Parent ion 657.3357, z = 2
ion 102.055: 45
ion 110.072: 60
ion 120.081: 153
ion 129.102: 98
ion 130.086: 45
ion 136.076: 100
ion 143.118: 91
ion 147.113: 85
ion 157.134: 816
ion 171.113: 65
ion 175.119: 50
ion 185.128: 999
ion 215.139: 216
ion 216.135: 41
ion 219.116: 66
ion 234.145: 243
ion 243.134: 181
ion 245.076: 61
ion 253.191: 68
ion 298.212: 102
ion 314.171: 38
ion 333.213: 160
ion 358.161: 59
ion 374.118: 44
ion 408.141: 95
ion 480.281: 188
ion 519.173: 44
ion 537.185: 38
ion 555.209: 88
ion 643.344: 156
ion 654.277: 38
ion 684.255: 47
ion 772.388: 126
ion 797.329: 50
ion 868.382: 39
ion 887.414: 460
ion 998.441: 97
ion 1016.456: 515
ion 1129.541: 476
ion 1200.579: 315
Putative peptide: IALEDEYFVSK (very strong)
Molecular formula: C61H92N12O20; Calculated monoisotopic mass: 1312.6551 Da; Matched intensity: 91%; From protein: Citrate synthase (Pden_3716, A1B8D9); Location: 348-358; Taxon: Paracoccus denitrificans; Neutral mass: 1312.657 Da; Order not shown by the fragments: none
Matched peaks: b2 (185.13), a2 (157.13), y8 (1016.46), y9 (1129.54), y7 (887.41), y10 (1200.58), y2 (234.15), internal LE-CO (215.14), y4 (480.28), internal LE (243.13), y3 (333.21), y5 (643.34), immonium F (120.08), y6 (772.39), b3 (298.21), immonium Y (136.08), y1-H2O (129.10), y8-H2O (998.44), internal DEY (408.14), internal DEYF (555.21), y1 (147.11), internal ED (245.08), internal LED (358.16), immonium E (102.06), y1-NH3 (130.09), internal EDE (374.12), y2-H2O (216.14), internal ALE (314.17), internal EDEY (537.19)

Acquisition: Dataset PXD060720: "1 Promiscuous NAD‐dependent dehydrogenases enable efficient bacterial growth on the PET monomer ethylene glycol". The sample material stems from Paracoccus denitrificans SD1. Cell pellets lysed in detergent with heat and sonication, reduced (TCEP), alkylated (iodoacetamide), SP3 cleanup and tryptic digest, C18 desalting; nanoLC C18 reversed-phase, Orbitrap, data-independent acquisition. Recorded for this sample: material: cells. For digestion, trypsin was used. Recorded with HCD fragmentation (instrument: Orbitrap Exploris 480).